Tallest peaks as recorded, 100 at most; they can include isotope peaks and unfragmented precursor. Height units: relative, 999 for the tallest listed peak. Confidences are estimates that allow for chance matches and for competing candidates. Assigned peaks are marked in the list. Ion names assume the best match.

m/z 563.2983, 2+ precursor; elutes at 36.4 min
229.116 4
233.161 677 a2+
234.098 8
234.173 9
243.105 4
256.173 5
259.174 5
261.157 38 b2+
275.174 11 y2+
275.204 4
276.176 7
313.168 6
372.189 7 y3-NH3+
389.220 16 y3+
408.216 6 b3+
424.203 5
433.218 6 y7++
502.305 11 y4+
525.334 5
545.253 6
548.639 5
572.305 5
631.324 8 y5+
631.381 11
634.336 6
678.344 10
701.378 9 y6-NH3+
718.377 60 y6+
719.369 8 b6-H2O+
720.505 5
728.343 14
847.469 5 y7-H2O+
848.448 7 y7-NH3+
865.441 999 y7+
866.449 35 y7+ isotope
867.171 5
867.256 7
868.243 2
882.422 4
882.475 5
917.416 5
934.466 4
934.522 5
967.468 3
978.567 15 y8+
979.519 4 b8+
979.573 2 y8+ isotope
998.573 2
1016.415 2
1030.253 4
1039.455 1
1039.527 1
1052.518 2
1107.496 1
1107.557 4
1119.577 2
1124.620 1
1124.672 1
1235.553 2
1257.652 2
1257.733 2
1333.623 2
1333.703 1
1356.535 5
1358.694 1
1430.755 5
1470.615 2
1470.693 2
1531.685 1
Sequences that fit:
#1 FIFSEINQK | confident, 99%
Modifications: none
Matched intensity: 90%
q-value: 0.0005
From protein: ERBB-3 BINDING PROTEIN 1 (COLO4_03383, A0A1R3KYR9)
Neutral mass: 1124.582 Da
Order not fixed by the main ion series: none

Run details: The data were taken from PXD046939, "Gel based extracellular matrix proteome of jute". Sample species: Corchorus olitorius. Experimental condition: strain: O-4; material: seedling. The peptides come from proteins digested with trypsin. What were the spectra measured on? TripleTOF 6600.